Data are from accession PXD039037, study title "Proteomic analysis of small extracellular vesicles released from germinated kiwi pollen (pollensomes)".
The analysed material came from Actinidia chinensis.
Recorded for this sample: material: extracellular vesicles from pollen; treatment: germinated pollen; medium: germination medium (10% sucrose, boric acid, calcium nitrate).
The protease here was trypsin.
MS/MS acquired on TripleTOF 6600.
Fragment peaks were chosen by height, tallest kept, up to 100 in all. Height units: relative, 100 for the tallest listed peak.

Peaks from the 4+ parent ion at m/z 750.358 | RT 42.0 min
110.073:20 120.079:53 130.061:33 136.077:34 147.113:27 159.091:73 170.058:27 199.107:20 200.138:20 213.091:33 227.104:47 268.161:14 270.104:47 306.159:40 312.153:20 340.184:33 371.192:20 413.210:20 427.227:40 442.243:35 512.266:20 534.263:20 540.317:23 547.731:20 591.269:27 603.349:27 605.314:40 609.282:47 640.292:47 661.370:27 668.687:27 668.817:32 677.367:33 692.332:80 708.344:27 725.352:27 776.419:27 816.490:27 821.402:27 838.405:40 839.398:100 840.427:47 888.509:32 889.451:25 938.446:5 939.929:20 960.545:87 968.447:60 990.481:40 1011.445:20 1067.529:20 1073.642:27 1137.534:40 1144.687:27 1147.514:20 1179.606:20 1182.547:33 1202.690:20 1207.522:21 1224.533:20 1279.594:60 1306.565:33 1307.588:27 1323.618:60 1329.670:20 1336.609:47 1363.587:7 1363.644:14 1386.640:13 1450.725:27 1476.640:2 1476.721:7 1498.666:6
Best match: WFDTNYHFIVPELGPDVEFSYASHK [almost certain]
PTMs: none | Formula: C143H192N32O40 | Share of listed intensity explained: 50% | Backbone bonds with an ion: 13 of 24 | Protein match: 5-methyltetrahydropteroyltriglutamate--homocysteine S-methyltransferase (CEY00_Acc08366, A0A2R6R7K8) | Location: 112-136
Explained peaks: 110.073 = imm(H); 120.079 = imm(F); 136.077 = imm(Y); 147.113 = y1; 159.091 = imm(W); 199.107 = internal PE-CO; 227.104 = internal PE; 306.159 = a2; 312.153 = internal PDV; 442.243 = y4; 534.263 = y9 2+; 547.731 = b8-NH3 2+; 605.314 = y5; 640.292 = y11 2+; 668.817 = y12 2+; 692.332 = y6; 725.352 = y13 2+; 821.402 = y7-H2O; 838.405 = y15 2+; 839.398 = y7; 968.447 = y8; 1067.529 = y9; 1182.547 = y10; 1207.522 = b9-NH3; 1224.533 = b9; 1279.594 = y11; 1306.565 = b10-NH3; 1323.618 = b10; 1336.609 = y12